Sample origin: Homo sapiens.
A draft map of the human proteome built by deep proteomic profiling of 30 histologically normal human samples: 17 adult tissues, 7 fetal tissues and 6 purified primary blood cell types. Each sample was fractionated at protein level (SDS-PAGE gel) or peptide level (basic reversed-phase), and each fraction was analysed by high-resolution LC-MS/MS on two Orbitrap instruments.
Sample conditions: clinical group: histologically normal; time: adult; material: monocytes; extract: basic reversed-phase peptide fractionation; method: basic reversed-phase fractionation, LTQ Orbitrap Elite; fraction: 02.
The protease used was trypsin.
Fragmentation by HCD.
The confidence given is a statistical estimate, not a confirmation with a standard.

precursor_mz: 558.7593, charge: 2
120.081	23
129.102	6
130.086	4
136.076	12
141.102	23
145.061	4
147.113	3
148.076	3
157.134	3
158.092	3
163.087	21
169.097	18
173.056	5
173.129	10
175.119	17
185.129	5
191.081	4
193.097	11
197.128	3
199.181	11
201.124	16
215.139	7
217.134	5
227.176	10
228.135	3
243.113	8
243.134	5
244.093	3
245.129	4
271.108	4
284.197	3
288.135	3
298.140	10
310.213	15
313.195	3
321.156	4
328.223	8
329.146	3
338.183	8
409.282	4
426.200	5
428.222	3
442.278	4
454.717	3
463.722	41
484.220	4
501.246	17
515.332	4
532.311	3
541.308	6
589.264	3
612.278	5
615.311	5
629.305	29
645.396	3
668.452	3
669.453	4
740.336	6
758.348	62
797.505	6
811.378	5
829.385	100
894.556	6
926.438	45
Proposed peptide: [Carbamyl]-FPAEQYYR
Probability: 0.99
Close rivals: none
Modifications: carbamylation on the N-terminus; Chemical formula: C52H69N13O15; Calculated monoisotopic mass: 1115.5036 Da; Mass error: +0.4 ppm; Cleavages seen: 7 of 7; Source protein: Translin (TSN, Q15631); Organism: Homo sapiens; Observed mass: 1115.504 Da; Order not shown by the fragments: none
Fragment matches: y1 at 175.119; y2 at 338.183; y3 at 501.246; y4 at 629.305; y5 at 758.348; y6 at 829.385; y7 at 926.438; y7(2+) at 463.722; b1 at 191.081; b2 at 288.135; y1-NH3 at 158.092; y2-NH3 at 321.156; y3-NH3 at 484.220; y4-NH3 at 612.278; y5-H2O at 740.336; y6-H2O at 811.378; y7-H2O(2+) at 454.717; a1 at 163.087; internal PA-CO at 141.102; internal PA at 169.097; internal PAE at 298.140; internal AEQ at 329.146; internal PAEQ at 426.200; internal PAEQY at 589.264; Imm-F at 120.081; Imm-Y at 136.076